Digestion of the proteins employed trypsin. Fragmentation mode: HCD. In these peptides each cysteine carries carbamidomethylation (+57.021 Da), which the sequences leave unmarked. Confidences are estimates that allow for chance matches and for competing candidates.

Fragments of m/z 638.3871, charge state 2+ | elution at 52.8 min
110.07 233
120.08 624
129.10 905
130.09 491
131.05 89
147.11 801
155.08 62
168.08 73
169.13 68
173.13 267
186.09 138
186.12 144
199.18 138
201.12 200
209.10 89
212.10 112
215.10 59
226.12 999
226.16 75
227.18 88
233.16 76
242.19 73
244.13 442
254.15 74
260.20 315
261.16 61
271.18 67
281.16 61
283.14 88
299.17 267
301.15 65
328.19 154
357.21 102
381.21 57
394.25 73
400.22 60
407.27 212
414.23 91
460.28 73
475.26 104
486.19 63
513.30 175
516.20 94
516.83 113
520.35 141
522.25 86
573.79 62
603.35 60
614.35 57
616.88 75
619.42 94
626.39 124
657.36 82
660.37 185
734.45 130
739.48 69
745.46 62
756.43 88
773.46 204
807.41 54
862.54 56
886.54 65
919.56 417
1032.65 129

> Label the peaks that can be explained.
147.11: y1+
260.20: y2+
407.27: y3+
520.35: y4+
619.42: y5+
734.45: y6+
862.54: y7+
919.56: y8+
460.28: y8++
1032.65: y9+
516.83: y9++
131.05: b1+
244.13: b2+
357.21: b3+
414.23: b4+
657.36: b6+
756.43: b7+
129.10: y1-H2O+
130.09: y1-NH3+
242.19: y2-H2O+
226.12: b2-H2O+
186.12: internal-GK
199.18: internal-LL-CO
215.10: internal-DV
227.18: internal-LL
233.16: internal-LF-CO
261.16: internal-LF
301.15: internal-GKD
328.19: internal-DVL
400.22: internal-GKDV
475.26: internal-DVLF
120.08: immonium F

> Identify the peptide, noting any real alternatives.
(carb)-SLLGKDVLFLK (prob. 99%)

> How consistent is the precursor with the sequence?
A theoretical m/z of 638.3872 puts the error at -0.1 ppm.